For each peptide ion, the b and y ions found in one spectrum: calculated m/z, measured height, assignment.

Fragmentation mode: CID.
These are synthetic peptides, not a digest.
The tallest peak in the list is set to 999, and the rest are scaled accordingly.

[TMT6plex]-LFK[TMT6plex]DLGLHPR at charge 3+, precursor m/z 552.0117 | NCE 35
  175.12=50 "y1"
  272.17=90 "y2"
  343.25=80 "b1"
  409.23=40 "y3"
  424.29=60 "b3²⁺"
  481.81=999 "b4²⁺"
  490.32=50 "b2"
  522.31=50 "y4"
  538.35=130 "b5²⁺"
  566.86=140 "b6²⁺"
  579.34=80 "y5"
  582.86=60 "y8²⁺"
  623.40=370 "b7²⁺"
  656.39=300 "y9²⁺"
  691.93=290 "b8²⁺"
  692.42=839 "y6"
  740.46=180 "b9²⁺"
  807.45=70 "y7"
  962.61=30 "b4"
  1245.80=40 "b7"

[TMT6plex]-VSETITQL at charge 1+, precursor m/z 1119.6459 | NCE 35
  329.24=40 "b1"
  416.27=60 "b2"
  545.31=260 "b3"
  646.36=589 "b4"
  759.45=849 "b5"
  860.49=609 "b6"
  988.55=999 "b7"

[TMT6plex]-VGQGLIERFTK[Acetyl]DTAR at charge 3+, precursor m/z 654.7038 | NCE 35
  329.24=30 "b1"
  347.20=250 "y3"
  386.26=10 "b2"
  462.23=30 "y4"
  514.32=20 "b3"
  518.78=110 "y8²⁺"
  541.83=40 "b8²⁺"
  571.34=60 "b4"
  615.36=10 "b9²⁺"
  632.34=30 "y5"
  639.84=140 "y10²⁺"
  665.89=20 "b10²⁺"
  684.42=90 "b5"
  724.90=20 "y12²⁺"
  733.38=40 "y6"
  750.94=70 "b11²⁺"
  788.93=10 "y13²⁺"
  797.51=50 "b6"
  808.45=999 "b12²⁺"
  817.44=140 "y14²⁺"
  858.98=100 "b13²⁺"
  880.45=100 "y7"
  894.50=120 "b14²⁺"
  926.55=60 "b7"